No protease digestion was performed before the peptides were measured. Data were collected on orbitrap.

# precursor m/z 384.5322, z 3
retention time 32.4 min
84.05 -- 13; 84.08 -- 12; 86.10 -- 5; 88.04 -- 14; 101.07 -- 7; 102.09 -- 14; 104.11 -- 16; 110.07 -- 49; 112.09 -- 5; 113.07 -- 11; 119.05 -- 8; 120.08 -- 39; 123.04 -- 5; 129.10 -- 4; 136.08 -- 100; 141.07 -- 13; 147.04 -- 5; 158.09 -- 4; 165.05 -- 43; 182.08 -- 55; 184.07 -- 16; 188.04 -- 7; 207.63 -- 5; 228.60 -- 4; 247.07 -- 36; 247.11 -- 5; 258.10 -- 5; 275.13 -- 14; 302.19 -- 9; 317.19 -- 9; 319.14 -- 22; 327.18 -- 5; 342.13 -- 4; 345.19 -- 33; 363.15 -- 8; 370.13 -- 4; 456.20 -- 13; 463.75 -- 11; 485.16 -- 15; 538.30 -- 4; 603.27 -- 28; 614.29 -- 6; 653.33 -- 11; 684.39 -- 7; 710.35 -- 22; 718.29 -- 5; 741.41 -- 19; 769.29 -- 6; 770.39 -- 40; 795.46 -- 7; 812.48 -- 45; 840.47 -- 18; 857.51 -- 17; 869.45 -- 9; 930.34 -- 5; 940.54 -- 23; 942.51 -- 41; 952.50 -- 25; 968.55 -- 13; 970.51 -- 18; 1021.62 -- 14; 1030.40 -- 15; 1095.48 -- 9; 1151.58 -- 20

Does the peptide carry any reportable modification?
No modification to report.

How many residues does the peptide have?
The peptide is 10 residues long.

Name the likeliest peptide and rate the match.
1. RTSPGDRVTY	near certain

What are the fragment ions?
{"immonium D": 88.04, "immonium R-NH3": 112.09, "immonium Y": 136.08, "y1": 182.08, "a3": 317.19, "b3-H2O": 327.18, "b3": 345.19, "y4": 538.30, "b6": 614.29, "y5": 653.33, "y6": 710.35, "b7": 770.39, "b8": 869.45, "a9": 942.51, "b9-H2O": 952.50, "b9": 970.51, "p": 1151.58}

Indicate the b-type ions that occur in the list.
b3, b6, b7, b8 and b9.

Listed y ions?
y1, y4, y5 and y6.